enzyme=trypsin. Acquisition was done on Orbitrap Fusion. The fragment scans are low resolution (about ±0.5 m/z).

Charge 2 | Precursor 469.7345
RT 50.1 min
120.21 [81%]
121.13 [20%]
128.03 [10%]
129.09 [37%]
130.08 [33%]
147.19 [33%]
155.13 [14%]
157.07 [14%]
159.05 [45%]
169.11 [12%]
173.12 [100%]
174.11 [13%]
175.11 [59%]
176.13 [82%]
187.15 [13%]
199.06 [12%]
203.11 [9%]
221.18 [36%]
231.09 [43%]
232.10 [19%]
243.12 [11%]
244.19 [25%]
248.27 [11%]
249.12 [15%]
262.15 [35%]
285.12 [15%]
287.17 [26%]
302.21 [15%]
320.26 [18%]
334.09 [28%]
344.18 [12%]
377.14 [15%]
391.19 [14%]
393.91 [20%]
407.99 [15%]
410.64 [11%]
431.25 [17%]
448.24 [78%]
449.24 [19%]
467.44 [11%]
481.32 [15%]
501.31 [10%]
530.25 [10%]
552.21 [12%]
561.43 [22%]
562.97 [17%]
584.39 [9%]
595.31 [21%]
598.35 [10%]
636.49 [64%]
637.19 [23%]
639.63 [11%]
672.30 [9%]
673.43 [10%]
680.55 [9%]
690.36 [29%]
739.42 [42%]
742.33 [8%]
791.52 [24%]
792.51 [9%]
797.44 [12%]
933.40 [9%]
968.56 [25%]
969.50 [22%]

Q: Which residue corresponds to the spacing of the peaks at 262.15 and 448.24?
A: Observed 186.09, residue mass 186.08, matched to tryptophan (W).

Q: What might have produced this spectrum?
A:
  FTEIWDK: very high

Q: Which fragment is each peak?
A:
ion	m/z
y1-H2O+	129.09
y1+	147.19
W immonium	159.05
a2+	221.18
b2-H2O+	231.09
y2-H2O+	244.19
b2+	249.12
y2+	262.15
y3-NH3+	431.25
y3+	448.24
y3+ M+1	449.24
y4+	561.43
y5+	690.36
y6+	791.52
y6+ M+1	792.51

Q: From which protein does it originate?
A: MaoC-like dehydratase (MSMEI_5782, I7FLM5), residues 110 to 116.

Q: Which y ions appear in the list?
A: y1, y2, y3, y4, y5 and y6.

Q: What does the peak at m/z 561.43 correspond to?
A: The signal at m/z 561.43 is annotated y4+: the last 4 residues (IWDK), charge 1+.

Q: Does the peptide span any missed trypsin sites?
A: No site was missed.